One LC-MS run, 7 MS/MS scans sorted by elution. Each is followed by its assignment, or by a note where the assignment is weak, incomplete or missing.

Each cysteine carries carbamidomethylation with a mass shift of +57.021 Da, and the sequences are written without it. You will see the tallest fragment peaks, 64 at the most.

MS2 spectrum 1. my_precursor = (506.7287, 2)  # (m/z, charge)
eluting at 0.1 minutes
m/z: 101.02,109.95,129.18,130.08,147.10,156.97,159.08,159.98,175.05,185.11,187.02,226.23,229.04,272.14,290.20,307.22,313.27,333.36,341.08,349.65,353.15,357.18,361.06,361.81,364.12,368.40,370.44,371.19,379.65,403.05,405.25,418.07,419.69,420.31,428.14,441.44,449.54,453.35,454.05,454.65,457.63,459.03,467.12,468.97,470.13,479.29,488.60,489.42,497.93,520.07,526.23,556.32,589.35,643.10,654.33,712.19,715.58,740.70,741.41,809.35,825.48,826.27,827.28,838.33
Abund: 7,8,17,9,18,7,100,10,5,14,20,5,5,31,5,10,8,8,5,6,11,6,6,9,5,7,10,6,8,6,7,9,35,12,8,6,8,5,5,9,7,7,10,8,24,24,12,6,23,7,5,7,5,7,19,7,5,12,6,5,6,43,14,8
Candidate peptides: none found

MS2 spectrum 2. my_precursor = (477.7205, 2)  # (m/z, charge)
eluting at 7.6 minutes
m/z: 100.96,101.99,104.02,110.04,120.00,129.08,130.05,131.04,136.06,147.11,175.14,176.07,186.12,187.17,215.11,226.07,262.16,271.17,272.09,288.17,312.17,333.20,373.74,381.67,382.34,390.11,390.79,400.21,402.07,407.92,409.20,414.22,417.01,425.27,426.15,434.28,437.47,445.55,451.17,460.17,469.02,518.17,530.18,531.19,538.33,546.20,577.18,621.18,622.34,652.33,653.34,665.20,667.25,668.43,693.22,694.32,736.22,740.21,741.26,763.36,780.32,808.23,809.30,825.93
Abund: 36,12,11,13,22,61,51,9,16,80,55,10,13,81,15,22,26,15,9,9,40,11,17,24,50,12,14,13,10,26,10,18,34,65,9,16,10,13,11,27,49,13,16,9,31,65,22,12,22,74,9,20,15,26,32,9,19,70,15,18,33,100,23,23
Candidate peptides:
- MREEFDK (prob. 0.80)
Annotated peaks:
y1+	147.11
y2+	262.16
y3+	409.20
y4+	538.33
y5+	667.25
b2+	288.17
b3+	417.01
b4+	546.20
b5+	693.22
b6+	808.23
y1-H2O+	129.08
b2-NH3+	271.17
b3-NH3+	400.21
prec-H2O++	469.02
F immonium	120.00
b5+ 13C	694.32
b6+ 13C	809.30

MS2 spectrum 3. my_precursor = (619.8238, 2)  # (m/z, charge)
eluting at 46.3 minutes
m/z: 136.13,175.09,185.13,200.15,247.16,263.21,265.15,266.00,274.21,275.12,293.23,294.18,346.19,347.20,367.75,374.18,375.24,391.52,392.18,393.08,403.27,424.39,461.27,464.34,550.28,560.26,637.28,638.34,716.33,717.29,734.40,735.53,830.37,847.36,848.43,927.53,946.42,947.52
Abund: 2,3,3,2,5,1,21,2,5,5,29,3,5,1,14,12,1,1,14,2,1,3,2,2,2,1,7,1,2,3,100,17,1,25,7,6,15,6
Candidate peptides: no confident match

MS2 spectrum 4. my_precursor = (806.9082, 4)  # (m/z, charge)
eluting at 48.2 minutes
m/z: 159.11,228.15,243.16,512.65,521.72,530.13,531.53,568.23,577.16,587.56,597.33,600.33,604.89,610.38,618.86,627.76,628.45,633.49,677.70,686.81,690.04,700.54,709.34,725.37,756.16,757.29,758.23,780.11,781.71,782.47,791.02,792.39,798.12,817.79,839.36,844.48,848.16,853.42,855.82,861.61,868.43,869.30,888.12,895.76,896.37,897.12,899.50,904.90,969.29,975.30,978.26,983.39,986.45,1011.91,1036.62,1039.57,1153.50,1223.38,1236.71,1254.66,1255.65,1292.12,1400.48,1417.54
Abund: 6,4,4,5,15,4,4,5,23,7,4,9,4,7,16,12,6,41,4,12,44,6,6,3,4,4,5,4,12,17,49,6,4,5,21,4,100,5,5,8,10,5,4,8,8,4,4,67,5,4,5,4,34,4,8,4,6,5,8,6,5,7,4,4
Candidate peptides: not identified

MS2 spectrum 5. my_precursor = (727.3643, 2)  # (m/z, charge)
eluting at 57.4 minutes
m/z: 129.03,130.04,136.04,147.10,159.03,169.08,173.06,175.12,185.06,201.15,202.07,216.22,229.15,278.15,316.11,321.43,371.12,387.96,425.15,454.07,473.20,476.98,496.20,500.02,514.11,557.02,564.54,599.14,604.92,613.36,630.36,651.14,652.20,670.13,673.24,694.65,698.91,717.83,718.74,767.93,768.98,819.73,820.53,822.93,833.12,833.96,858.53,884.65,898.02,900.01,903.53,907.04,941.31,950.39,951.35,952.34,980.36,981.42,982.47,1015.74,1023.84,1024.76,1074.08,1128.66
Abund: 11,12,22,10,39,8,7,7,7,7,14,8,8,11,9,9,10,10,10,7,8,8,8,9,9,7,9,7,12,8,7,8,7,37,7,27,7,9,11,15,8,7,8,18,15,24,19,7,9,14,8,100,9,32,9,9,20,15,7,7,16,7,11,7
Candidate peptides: none found

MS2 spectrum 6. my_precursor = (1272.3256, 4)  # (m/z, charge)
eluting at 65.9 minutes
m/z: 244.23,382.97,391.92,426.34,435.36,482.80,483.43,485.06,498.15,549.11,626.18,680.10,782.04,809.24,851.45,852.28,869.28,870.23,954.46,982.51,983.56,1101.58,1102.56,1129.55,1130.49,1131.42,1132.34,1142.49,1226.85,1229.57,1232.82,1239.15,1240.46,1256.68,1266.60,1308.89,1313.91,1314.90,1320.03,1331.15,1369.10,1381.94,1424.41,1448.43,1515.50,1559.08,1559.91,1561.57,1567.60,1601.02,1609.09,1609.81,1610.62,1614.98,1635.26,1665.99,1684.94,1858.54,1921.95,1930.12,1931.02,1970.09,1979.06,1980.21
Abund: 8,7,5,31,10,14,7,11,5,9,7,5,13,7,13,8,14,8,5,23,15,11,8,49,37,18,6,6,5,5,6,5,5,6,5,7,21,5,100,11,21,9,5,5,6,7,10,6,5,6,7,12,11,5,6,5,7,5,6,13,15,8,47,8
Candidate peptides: unidentified

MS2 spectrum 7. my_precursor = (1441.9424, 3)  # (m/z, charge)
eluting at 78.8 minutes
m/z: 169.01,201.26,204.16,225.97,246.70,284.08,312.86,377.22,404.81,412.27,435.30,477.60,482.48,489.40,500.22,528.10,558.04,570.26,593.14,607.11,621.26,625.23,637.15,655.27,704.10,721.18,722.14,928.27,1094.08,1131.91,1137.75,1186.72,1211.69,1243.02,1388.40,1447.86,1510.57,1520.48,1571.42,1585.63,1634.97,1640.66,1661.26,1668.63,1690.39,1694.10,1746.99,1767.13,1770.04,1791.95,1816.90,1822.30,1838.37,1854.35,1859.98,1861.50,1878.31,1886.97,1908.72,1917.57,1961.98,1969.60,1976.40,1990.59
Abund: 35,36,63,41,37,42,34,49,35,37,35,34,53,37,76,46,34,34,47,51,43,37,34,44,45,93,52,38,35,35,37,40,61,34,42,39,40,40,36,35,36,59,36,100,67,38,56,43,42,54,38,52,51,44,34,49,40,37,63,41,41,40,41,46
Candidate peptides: no reliable match

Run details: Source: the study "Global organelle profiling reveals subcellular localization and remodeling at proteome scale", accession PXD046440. Species listed for the study: Homo sapiens and Human coronavirus OC43. Conditions of this sample: strain: HEK293; material: cells. The peptides result from digestion with trypsin. Recorded with HCD fragmentation (instrument: Orbitrap Fusion Lumos). MS2 resolution: low (0.5 m/z tolerance).